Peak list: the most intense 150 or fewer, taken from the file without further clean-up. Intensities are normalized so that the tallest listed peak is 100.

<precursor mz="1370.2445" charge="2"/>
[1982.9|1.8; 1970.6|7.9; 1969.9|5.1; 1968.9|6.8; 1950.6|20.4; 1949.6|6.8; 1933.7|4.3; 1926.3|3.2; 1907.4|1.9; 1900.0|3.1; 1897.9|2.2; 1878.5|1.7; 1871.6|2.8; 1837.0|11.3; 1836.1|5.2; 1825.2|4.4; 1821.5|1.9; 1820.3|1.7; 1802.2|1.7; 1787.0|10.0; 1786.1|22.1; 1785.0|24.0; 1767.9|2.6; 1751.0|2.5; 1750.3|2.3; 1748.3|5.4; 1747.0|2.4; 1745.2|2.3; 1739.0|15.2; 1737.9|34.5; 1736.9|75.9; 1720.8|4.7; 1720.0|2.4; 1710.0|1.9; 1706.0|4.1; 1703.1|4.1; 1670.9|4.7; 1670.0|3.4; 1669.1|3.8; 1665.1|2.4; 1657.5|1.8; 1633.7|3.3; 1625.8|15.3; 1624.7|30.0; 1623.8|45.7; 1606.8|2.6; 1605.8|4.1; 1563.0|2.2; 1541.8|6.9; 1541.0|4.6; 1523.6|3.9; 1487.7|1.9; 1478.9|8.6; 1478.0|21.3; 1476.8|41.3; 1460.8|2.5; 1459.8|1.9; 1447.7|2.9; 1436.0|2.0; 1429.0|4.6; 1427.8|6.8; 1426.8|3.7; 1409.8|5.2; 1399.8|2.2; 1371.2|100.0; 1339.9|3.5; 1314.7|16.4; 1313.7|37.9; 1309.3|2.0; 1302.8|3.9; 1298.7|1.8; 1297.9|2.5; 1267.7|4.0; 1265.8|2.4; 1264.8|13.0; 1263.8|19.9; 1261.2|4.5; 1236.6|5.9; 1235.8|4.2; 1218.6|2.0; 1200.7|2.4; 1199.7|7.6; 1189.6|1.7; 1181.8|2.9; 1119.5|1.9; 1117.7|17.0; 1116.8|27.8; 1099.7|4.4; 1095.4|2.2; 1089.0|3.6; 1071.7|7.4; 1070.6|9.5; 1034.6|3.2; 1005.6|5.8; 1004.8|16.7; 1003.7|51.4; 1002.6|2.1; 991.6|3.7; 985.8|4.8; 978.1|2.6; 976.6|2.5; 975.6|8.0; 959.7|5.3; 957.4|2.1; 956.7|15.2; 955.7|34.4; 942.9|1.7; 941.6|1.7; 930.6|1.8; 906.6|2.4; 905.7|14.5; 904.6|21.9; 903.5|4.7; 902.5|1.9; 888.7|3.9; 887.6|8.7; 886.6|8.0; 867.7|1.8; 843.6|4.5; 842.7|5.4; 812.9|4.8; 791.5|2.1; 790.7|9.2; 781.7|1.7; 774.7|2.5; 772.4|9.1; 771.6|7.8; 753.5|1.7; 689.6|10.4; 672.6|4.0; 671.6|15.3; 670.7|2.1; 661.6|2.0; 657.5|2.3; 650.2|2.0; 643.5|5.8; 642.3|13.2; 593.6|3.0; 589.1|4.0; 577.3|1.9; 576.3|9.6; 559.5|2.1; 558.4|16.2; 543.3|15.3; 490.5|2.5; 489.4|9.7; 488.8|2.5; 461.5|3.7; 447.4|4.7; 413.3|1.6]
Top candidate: (+304.21)-ALSITNVLFYNEDLAEVASLPR
Assignment confidence: 99%
Competing matches: none
Molecular formula: C117[13C]7H199N30[15N]O38
Error: -1.9 ppm
Bond coverage: 15 of 21
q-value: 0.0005
Order taken from the database: A1-L2, L14-A15, A18-R22
Peak assignments: 543.3 [y5]; 642.3 [y6]; 771.6 [y7]; 955.7 [y9]; 1070.6 [y10]; 1199.7 [y11]; 1313.7 [y12]; 1476.8 [y13]; 1623.8 [y14]; 1736.9 [y15]; 489.4 [b2]; 576.3 [b3]; 689.6 [b4]; 790.7 [b5]; 904.6 [b6]; 1003.7 [b7]; 1116.8 [b8]; 1263.8 [b9]; 1426.8 [b10]; 1541.0 [b11]; 1785.0 [b13]; 753.5 [y7-18]; 1459.8 [y13-17]; 1605.8 [y14-18]; 1720.0 [y15-17]; 558.4 [b3-18]; 671.6 [b4-18]; 772.4 [b5-18]; 886.6 [b6-18]; 887.6 [b6-17]; 1099.7 [b8-17]; 1409.8 [b10-17]; 1767.9 [b13-17]; 461.5 [a2]; 661.6 [a4]; 1235.8 [a9]; 490.5 [b2 isotope]; 559.5 [b3-18 isotope]; 577.3 [b3 isotope]; 643.5 [y6 isotope]; 672.6 [b4-18 isotope]; 888.7 [b6-17 isotope]; 905.7 [b6 isotope]; 956.7 [y9 isotope]; 1004.8 [b7 isotope]; 1071.7 [y10 isotope]; 1117.7 [b8 isotope]; 1200.7 [y11 isotope]; 1264.8 [b9 isotope]; 1314.7 [y12 isotope]; 1478.0 [y13 isotope]; 1624.7 [y14 isotope]; 1737.9 [y15 isotope]; 1786.1 [b13 isotope]

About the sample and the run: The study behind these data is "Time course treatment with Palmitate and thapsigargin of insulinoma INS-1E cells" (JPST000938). Material from Rattus rattus was analysed. The digestion used trypsin. The peptide ions were fragmented by CID; the mass spectrometer was LTQ Orbitrap Velos. Low-resolution MS/MS; allow 0.5 m/z on fragment masses.